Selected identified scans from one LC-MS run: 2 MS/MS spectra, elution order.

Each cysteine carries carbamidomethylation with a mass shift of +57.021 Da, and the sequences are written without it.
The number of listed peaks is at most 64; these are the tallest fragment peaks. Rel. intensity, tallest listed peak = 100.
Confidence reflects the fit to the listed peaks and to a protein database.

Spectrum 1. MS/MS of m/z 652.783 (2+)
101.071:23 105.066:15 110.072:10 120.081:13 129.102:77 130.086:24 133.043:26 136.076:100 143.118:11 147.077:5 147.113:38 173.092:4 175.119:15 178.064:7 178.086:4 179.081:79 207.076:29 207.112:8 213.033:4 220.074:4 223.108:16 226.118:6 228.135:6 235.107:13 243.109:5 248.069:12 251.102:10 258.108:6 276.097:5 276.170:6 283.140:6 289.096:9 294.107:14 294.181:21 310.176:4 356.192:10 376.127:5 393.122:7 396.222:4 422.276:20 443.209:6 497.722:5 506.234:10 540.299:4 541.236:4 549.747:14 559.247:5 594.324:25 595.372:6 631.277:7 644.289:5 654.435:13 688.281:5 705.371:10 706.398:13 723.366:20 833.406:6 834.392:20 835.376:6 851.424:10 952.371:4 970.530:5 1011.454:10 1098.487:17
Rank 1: [Carbamyl]-YSCQEGDKFK
P(correct): 99%
Backbone bonds with an ion: 8 of 9 | Protein match: Protein S100-A2 (S100A2, P29034) | Species: Homo sapiens | Residues the ladder does not order: G6-D7
Fragment annotation:
* 136.076 = imm(Y)
* 179.081 = a1+
* 129.102 = y1-H2O+
* 147.113 = y1+
* 207.076 = b1+
* 133.043 = imm(C(cam))
* 594.324 = y5+
* 130.086 = y1-NH3+
* 101.071 = imm(Q)
* 294.181 = y2+
* 723.366 = y6+
* 422.276 = y3+
* 834.392 = y7-NH3+
* 1098.487 = y9+
* 549.747 = y9++
* 294.107 = b2+
* 120.081 = imm(F)
* 248.069 = internal SC
* 506.234 = y8++
* 851.424 = y7+
* 1011.454 = y8+
* 289.096 = internal CQ
* 276.170 = y2-H2O+
* 833.406 = y7-H2O+
* 258.108 = internal QE
* 497.722 = y8-NH3++
* 276.097 = b2-H2O+
* 376.127 = internal SCQ
* 220.074 = internal SC-CO
* 541.236 = y9-NH3++

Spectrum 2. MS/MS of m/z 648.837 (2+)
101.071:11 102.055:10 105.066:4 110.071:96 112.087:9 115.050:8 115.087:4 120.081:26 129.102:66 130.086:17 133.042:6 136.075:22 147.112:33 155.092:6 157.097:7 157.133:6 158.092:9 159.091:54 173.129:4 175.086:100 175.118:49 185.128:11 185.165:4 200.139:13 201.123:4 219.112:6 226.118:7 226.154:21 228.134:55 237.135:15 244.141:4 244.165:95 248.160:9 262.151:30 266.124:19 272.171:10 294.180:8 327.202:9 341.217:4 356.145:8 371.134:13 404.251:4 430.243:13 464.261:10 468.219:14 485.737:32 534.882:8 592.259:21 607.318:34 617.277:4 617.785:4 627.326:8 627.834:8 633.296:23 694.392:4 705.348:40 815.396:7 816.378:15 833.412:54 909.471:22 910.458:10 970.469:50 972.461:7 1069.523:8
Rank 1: [Carbamyl]-ALVHQLSNESR
P(correct): 99%
Backbone bonds with an ion: 7 of 10 | Protein match: Oxysterol-binding protein-related protein 3 (OSBPL3, Q9H4L5) | Species: Homo sapiens | Residues the ladder does not order: L6-E9
Fragment annotation:
* 110.071 = imm(H)
* 228.134 = b2+
* 833.412 = y7+
* 970.469 = y8+
* 175.118 = y1+
* 705.348 = y6+
* 485.737 = y8++
* 262.151 = y2+
* 816.378 = y7-NH3+
* 200.139 = a2+
* 101.071 = imm(Q)
* 102.055 = imm(E)
* 464.261 = b4+
* 327.202 = b3+
* 112.087 = imm(R-NH3)
* 158.092 = y1-NH3+
* 115.050 = b1+
* 815.396 = y7-H2O+
* 244.141 = y2-H2O+

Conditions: The sample was obtained from Homo sapiens. Recorded for this sample: material: lung tissue; clinical group: lung squamous cell carcinoma tumor; method: label-free LC-MS/MS, Q Exactive, basic reversed-phase fractionation; fraction: bRPLC fraction 11. Proteolytic enzyme: trypsin. Fragmentation technique: HCD.